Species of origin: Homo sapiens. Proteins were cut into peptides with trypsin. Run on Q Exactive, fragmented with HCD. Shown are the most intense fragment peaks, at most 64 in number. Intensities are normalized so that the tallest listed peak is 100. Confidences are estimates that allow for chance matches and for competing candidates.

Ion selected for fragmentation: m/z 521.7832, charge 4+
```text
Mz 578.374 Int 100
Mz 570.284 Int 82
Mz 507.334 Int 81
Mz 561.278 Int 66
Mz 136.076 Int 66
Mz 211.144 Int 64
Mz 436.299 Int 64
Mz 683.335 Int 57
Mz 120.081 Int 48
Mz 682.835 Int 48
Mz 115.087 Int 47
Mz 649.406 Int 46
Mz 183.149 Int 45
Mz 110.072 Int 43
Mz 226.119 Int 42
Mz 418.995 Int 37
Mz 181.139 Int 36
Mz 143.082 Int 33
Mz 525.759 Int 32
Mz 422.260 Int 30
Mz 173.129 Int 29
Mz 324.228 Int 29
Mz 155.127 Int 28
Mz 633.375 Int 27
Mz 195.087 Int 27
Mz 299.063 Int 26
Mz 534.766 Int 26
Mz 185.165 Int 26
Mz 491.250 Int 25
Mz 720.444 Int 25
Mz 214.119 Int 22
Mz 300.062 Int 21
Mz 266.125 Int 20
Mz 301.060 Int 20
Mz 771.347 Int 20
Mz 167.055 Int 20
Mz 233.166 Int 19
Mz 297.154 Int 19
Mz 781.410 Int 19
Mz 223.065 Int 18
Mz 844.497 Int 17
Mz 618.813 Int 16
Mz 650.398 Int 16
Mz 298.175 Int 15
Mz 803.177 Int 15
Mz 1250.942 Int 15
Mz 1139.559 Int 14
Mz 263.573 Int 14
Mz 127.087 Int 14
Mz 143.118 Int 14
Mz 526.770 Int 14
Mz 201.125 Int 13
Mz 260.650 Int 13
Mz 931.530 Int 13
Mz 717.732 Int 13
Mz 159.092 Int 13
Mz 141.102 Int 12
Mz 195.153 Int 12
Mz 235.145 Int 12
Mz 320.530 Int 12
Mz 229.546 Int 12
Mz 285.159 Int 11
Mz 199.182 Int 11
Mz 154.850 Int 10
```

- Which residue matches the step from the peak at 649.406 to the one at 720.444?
  The difference is 71.038, which corresponds to alanine (A), residue mass 71.037.

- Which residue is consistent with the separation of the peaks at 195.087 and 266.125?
  Taking the difference yields 71.038, in agreement with alanine (A), residue mass 71.037.

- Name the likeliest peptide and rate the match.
  HGAPSPSHPISAPQAAAAAALR(+6) - confident

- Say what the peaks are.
  181.139: y1
436.299: y4
507.334: y5
578.374: y6
649.406: y7
720.444: y8
195.087: b2
266.125: b3
771.347: b8
491.250: b10^2+
534.766: b11^2+
1139.559: b12
570.284: b12^2+
618.813: b13^2+
682.835: b14^2+
525.759: b11-H2O^2+
561.278: b12-H2O^2+
115.087: internal AA-CO
143.082: internal AA
173.129: internal IS-CO
183.149: internal PI-CO
201.125: internal IS
211.144: internal PI
214.119: internal AAA
226.119: internal PQ
297.154: internal APQ
298.175: internal PIS
110.072: imm H
683.335: b14^2+ isotope

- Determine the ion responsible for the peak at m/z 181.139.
  Peak m/z 181.139 -> y1: the last residue (R), charge 1+.

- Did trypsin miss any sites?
  There are none.

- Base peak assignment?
  The peak at m/z 578.374 is the ion y6, which here means the last 6 residues (AAAALR), charge 1+.